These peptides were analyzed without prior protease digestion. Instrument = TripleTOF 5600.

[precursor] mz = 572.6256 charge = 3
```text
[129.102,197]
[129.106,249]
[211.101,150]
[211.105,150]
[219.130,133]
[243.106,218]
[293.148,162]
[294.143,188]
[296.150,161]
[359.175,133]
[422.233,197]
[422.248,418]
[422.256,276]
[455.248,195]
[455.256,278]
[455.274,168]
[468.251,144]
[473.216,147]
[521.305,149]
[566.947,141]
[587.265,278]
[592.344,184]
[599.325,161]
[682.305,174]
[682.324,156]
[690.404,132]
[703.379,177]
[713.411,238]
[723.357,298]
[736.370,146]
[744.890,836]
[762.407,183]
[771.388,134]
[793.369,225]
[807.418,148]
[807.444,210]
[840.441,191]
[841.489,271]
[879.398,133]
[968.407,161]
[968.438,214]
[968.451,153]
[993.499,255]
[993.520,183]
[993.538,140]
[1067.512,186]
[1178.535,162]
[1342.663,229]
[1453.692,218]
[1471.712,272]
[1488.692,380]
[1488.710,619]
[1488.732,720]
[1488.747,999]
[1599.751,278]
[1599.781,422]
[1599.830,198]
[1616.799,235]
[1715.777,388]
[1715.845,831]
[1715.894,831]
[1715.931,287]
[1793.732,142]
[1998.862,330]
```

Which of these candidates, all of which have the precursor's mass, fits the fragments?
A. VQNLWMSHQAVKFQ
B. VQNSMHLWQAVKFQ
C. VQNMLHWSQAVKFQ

C, peptide VQNMLHWSQAVKFQ. The matched b and y ions number 7 for A, 6 for B and 10 for C.

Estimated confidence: very strong
Fragment matches: 1488.747 is y12+, 1599.781 is y13-NH3+, 723.357 is b6+, 1471.712 is y12-NH3+, 1616.799 is y13+, 807.444 is y7+, 422.233 is y3+, 294.143 is y2+, 592.344 is y5+, 993.520 is y8+, 703.379 is y6-NH3+, 1178.535 is b10-NH3+, 211.105 is b2-NH3+, 521.305 is y4+, 473.216 is b4+, 736.370 is y12-NH3++, 566.947 is precursor-NH3+++, 359.175 is internal NML